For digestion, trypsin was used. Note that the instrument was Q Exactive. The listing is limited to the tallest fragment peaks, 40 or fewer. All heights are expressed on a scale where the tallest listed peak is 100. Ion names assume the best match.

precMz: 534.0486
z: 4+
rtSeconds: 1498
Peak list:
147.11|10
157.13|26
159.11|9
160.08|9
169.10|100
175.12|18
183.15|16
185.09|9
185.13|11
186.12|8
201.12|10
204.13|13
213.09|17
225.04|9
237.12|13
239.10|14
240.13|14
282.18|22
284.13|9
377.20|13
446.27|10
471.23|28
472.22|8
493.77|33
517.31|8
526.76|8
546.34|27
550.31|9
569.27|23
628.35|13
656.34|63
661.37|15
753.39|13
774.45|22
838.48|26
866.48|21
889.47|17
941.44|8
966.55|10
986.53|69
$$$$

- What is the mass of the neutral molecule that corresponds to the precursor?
  In daltons, 2132.165, from (m/z − 1.00728) × 4.

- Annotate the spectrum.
  157.13 = a2 | 169.10 = internal PA | 175.12 = y1 | 185.09 = internal PD-CO | 185.13 = b2 | 186.12 = internal GK | 213.09 = internal PD | 282.18 = internal LPA | 377.20 = b7++ | 472.22 = internal DRAE | 493.77 = y9++ | 546.34 = y5 | 550.31 = y10++ | 628.35 = a6 | 656.34 = b6 | 661.37 = y6 | 753.39 = b7 | 774.45 = y7 | 838.48 = a8 | 866.48 = b8 | 889.47 = y8 | 986.53 = y9

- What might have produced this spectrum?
  ALDRAEPLPALPDLDSGKVR - 99%

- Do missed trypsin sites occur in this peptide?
  After R4 and K18; 2 in total.